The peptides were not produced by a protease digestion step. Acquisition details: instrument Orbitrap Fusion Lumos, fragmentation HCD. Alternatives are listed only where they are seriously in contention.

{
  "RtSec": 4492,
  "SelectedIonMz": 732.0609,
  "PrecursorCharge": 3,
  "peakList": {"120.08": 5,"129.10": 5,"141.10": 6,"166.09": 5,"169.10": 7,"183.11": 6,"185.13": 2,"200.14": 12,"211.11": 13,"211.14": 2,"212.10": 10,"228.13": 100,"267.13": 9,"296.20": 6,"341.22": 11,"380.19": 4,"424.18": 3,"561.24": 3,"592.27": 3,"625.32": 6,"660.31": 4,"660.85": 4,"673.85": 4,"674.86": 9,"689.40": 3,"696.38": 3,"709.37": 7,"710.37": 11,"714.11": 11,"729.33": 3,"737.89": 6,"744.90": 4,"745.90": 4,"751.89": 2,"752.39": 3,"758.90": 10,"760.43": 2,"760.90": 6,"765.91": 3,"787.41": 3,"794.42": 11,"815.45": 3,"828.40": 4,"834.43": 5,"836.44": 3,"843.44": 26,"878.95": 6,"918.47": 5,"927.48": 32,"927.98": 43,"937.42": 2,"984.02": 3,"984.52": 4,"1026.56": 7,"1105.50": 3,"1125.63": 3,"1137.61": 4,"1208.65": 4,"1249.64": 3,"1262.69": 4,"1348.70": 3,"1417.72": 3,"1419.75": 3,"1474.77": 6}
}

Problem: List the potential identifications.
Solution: INLPAPNPDHVGGYKLAVATF
How sure: 99%
Close rivals: none in contention

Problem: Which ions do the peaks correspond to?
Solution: {"228.13": "b2", "927.98": "y18(2+) isotope", "927.48": "y18(2+)", "843.44": "y16(2+)", "211.11": "b2-NH3", "200.14": "a2", "341.22": "b3", "212.10": "int. PN", "267.13": "y2", "169.10": "int. PA", "1026.56": "y10", "737.89": "y14(2+)", "141.10": "int. PA-CO", "878.95": "y17(2+)", "1474.77": "y14", "918.47": "y18-H2O(2+)", "834.43": "y16-H2O(2+)", "166.09": "y1", "120.08": "F immonium", "984.52": "y19(2+) isotope", "380.19": "int. PAPN", "660.31": "int. PNPDHV", "1262.69": "y12", "592.27": "int. PAPNPD", "561.24": "int. PNPDH", "984.02": "y19(2+)", "787.41": "b15(2+)", "1125.63": "y11", "424.18": "int. PNPD", "185.13": "int. LA", "211.14": "int. LP"}

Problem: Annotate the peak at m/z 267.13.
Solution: m/z 267.13 corresponds to y2, i.e. the last 2 residues (TF), charge 1+.

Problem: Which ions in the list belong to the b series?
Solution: b2, b3 and b15.

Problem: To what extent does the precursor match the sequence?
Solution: The error is +1.2 ppm, given a calculated m/z of 732.0600.